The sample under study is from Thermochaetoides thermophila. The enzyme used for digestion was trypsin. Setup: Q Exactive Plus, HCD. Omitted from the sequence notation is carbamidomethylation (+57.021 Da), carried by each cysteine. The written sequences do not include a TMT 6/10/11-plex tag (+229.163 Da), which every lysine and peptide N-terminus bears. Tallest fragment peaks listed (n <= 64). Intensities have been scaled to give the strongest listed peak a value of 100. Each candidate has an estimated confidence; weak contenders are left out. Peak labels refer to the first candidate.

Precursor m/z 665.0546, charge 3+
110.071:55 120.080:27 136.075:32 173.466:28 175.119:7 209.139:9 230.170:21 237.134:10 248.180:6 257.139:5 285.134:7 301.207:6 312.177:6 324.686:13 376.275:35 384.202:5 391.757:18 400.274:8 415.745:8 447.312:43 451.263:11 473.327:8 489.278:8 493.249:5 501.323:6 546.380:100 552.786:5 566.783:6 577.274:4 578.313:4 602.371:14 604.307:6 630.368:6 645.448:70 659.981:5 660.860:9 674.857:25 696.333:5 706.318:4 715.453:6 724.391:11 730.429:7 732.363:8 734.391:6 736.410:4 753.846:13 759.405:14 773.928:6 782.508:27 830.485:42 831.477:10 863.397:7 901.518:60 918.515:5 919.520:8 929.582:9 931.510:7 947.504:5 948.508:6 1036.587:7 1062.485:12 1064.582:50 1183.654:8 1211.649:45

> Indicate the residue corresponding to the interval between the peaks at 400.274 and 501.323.
The peaks are 101.049 apart, matching threonine (T) with residue mass 101.048.

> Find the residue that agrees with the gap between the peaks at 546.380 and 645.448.
The spacing comes out at 99.068. That corresponds to valine (V), residue mass 99.068.

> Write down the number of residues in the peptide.
It has 14 residues.

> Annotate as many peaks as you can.
376.275,y1
447.312,y2
546.380,y3
645.448,y4
782.508,y5
391.757,y5^2
929.582,y6
301.207,b1
400.274,b2
501.323,b3
602.371,b4
715.453,b5
830.485,b6
901.518,b7
1064.582,b8
1211.649,b9
674.857,b10^2
724.391,b11^2
773.928,b12^2
473.327,a3
1036.587,a8
1183.654,a9
209.139,internal-HV-CO
237.134,internal-HV
257.139,internal-FH-CO
285.134,internal-FH
384.202,internal-FHV
110.071,H immonium
120.080,F immonium
136.075,Y immonium
230.170,whole tag

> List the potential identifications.
AVTTIDAYFHVVAK
Confidence: almost certain, 99%
Other contenders: none

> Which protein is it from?
Metalloprotease MEP1-like protein (CTHT_0064060, G0SEK4, Chaetomium thermophilum), residues 69 to 82.